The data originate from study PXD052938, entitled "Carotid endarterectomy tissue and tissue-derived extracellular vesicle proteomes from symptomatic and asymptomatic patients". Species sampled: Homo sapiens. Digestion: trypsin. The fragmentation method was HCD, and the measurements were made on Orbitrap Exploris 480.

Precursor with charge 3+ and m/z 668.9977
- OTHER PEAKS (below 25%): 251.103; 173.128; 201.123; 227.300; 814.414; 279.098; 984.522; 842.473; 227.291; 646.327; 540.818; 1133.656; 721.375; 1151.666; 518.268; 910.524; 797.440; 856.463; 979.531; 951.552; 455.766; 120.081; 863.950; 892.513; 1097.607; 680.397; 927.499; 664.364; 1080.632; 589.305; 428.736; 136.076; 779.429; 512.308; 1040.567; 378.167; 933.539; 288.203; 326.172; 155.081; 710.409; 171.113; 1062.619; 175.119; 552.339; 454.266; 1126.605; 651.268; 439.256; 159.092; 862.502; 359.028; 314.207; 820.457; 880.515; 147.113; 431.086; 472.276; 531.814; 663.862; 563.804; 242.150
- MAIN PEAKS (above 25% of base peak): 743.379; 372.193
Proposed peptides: {"DYVWDTVFHPSGAIEIR": "99%"}
Modified residues: none; Chemical formula: C93H133N23O27; Calculated monoisotopic mass: 2003.9741 Da; Explained intensity: 22%; Cleavages seen: 9 of 16; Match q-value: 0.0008; Source protein: Amine oxidase [copper-containing] 3 (AOC3, Q16853); Location: 472-488; Observed mass: 2003.971 Da
Marked peaks: 120.081 [immonium F], 136.076 [immonium Y], 159.092 [immonium W], 175.119 [y1], 242.150 [int GAI], 251.103 [a2], 279.098 [b2], 288.203 [y2], 378.167 [b3], 563.804 [y10++], 663.862 [y12++], 721.375 [y13++], 814.414 [y14++], 842.473 [y8], 863.950 [y15++], 979.531 [y9], 1126.605 [y10]